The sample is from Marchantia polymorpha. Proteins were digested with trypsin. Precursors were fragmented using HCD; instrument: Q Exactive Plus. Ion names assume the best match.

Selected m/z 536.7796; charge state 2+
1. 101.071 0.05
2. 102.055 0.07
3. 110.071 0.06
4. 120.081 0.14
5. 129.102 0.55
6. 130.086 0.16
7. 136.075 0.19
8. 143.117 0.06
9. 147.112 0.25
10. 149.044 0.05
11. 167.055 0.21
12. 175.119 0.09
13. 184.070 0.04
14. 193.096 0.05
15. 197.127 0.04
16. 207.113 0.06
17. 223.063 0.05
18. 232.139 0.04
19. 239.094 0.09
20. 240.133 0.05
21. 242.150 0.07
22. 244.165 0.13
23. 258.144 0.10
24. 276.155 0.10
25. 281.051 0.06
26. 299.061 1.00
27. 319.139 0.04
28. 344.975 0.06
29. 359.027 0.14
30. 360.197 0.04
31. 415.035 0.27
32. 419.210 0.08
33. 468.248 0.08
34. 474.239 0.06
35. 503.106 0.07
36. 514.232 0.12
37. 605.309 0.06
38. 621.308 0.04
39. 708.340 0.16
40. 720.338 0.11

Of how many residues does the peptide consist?
Residues: 9.

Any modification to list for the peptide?
Yes, the peptide is modified: cyclisation to pyroglutamate on the N-terminus.

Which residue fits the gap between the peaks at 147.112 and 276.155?
A difference of 129.043 is observed; it matches glutamate (E), residue mass 129.043.

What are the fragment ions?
{"129.102": "y1-H2O", "147.112": "y1", "130.086": "y1-NH3", "720.338": "y6", "258.144": "y2-H2O", "276.155": "y2", "468.248": "b4", "102.055": "E immonium", "207.113": "b2-H2O", "605.309": "y5", "101.071": "Q immonium", "197.127": "a2"}

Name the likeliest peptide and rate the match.
(pyro)-QLKDTVEEK
Estimated confidence: near certain, 99%
Another precursor seems to contribute: GSGYSFNGAGR [z=2] - y1 175.119, y2 232.139, y4 360.197, y5 474.239, y6 621.308, y7 708.340